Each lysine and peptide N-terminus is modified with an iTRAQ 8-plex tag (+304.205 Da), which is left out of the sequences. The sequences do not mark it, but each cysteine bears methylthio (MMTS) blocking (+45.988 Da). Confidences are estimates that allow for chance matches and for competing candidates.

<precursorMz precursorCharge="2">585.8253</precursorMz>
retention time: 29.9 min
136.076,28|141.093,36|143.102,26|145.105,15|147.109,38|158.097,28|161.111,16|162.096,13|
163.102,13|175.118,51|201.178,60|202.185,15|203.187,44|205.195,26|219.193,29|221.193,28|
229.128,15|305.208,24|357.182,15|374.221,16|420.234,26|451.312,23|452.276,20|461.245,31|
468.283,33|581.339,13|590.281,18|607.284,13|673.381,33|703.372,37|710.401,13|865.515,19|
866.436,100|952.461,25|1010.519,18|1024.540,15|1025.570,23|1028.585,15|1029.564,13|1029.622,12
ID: YLESAGAR
Certainty: secure, 99%
Modified residues: only the fixed ones
Error: +1.1 ppm
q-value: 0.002
Measured neutral mass: 1169.636 Da
Order not shown by the fragments: A5-A7
Identified fragments: 136.076 is imm(Y), 175.118 is y1+, 229.128 is y2-NH3+, 357.182 is y4-NH3+, 374.221 is y4+, 461.245 is y5+, 468.283 is b1+, 590.281 is y6+, 703.372 is y7+, 710.401 is b3+

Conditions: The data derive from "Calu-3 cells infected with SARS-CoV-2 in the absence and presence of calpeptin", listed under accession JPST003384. The sample was prepared from Homo sapiens. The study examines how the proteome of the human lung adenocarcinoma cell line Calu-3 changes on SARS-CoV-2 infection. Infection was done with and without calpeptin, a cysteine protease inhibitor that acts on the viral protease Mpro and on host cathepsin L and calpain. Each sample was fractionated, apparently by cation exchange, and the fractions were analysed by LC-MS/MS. Sample conditions: strain: Calu-3; material: cells. Proteolysis: trypsin. Instrument: TripleTOF 5600.